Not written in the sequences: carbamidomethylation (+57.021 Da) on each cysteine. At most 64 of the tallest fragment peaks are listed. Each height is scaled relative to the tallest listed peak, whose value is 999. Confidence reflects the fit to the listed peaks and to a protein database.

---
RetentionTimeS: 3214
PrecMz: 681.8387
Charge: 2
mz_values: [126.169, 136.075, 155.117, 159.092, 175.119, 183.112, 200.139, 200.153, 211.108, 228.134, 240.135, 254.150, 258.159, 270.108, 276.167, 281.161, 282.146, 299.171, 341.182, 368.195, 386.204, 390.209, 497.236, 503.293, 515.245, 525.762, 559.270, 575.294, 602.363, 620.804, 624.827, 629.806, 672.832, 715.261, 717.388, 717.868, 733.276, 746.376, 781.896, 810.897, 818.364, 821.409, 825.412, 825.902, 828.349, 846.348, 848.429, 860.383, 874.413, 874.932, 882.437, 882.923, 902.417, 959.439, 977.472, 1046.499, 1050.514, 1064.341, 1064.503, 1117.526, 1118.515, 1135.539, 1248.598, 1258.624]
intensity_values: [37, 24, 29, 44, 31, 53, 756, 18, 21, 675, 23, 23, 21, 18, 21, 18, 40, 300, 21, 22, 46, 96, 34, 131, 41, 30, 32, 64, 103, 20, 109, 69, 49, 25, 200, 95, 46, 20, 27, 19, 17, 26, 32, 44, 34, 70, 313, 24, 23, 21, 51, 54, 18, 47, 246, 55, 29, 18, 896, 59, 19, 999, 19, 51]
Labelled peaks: 175.119: y1 | 200.139: a2 | 211.108: b2-NH3 | 228.134: b2 | 258.159: y2-H2O | 276.167: y2 | 281.161: b3-H2O | 282.146: b3-NH3 | 299.171: b3 | 368.195: b4-H2O | 386.204: b4 | 390.209: y3 | 497.236: b5-H2O | 503.293: y4 | 515.245: b5 | 559.270: y10-H2O(2+) | 602.363: y5 | 672.832: parent-H2O(2+) | 717.388: y6 | 848.429: y7 | 860.383: b8 | 977.472: y8 | 1046.499: y9-H2O | 1064.503: y9 | 1117.526: y10-H2O | 1118.515: y10-NH3 | 1135.539: y10
Best match: NLASEMDVINTR [firm]
PTMs: none | Elemental formula: C55H95N17O21S | Cleavages seen: 10 of 11 | Protein: Protein hob1 (hob1, O74352) | Protein positions: 116-127 | Organism: Schizosaccharomyces pombe | Observed mass: 1361.663 Da | Residues the ladder does not order: N1-L2

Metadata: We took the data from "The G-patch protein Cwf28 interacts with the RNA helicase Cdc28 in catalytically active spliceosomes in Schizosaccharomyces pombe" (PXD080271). The sample is from Schizosaccharomyces pombe. Sample conditions: strain: h- cwf28-TAP::KanMX4; genotype: Cwf28 C-terminally TAP-tagged; material: tandem affinity purification eluate from cells; treatment: bait: Cwf28-TAP; medium: YE + 5S, 32 °C; extract: tandem affinity purification, tryptic digest. Digestion: trypsin. Fragment spectra were generated by HCD and measured on LTQ Orbitrap Elite.